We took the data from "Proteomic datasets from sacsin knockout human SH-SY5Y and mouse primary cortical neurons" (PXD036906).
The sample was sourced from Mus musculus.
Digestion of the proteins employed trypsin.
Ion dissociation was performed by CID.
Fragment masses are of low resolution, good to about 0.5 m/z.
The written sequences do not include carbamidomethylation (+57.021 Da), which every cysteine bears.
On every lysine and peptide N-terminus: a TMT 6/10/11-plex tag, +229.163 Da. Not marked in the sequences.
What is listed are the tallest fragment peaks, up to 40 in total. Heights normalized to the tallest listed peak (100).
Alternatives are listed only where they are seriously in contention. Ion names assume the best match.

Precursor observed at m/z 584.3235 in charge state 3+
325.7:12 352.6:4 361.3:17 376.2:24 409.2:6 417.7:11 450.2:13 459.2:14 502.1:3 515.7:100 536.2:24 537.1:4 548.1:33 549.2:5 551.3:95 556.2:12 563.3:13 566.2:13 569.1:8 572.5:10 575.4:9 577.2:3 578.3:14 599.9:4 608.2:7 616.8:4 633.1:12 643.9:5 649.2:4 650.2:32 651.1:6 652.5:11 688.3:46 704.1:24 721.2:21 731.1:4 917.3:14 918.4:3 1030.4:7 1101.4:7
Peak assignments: y1 at 376.2; y2 at 536.2; y3 at 650.2; y3^2+ at 325.7; y4 at 721.2; y4^2+ at 361.3; y5^2+ at 417.7; b6 at 917.3; b6^2+ at 459.2; b7 at 1030.4; b7^2+ at 515.7; b8 at 1101.4; b8^2+ at 551.3; b9^2+ at 608.2; b10^2+ at 688.3; b6-18^2+ at 450.2; precursor-18^3+ at 578.3; y2 13C at 537.1; y3 13C at 651.1; b6 13C at 918.4
Peptide candidates:
1) EATLSWLANCK: confident, 99%
Precursor mass error: -0.2 ppm | Share of listed intensity explained: 72% | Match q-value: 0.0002 | Protein: Protein furry homolog (Fry, E9Q8I9) | Protein positions: 2798-2808 | Organism: Mus musculus | Stretches of unproven order: E1-W6